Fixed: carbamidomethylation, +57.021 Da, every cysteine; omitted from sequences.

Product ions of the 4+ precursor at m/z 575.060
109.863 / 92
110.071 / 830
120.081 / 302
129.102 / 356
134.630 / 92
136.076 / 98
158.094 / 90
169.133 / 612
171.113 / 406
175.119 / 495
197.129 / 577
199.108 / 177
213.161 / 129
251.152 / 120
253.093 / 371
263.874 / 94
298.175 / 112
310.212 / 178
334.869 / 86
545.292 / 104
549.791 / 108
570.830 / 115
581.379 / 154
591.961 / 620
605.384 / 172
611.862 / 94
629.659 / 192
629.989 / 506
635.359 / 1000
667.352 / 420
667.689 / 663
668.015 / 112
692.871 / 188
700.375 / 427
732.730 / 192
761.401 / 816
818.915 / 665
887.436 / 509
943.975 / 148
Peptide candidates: {"TPVLLHDHDERLHEAVFLR": "99%"}
Modifications: none
Formula: C103H161N31O29
Monoisotopic mass: 2296.2076 Da
Bond coverage: 12 of 18
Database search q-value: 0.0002
Measured neutral mass: 2296.211 Da
Order not shown by the fragments: R11-E14, A15-L18
Identified fragments: Imm-H at 110.071, Imm-F at 120.081, y1-NH3 at 158.094, int(PV-CO) at 169.133, a2 at 171.113, y1 at 175.119, int(PV) at 197.129, b2 at 199.108, int(VL) at 213.161, int(LH) at 251.152, int(HD) at 253.093, b3 at 298.175, int(PVL) at 310.212, y9 2+ at 570.830, y14 3+ at 591.961, y5 at 605.384, y15 3+ at 629.659, y10 2+ at 635.359, y16 3+ at 667.352, y16 3+ isotope at 667.689, y11 2+ at 692.871, y17 3+ at 700.375, y18 3+ at 732.730, y12 2+ at 761.401, y13 2+ at 818.915, y14 2+ at 887.436, y15 2+ at 943.975

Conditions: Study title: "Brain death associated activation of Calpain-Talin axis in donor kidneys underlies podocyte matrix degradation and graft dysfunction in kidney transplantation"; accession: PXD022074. The sample was prepared from Homo sapiens. The sample: run type: fraction series; material: kidney cortex biopsy, pooled; fraction: gel slice 15. Protein digestion was performed with trypsin. Analysis was carried out on Q Exactive HF.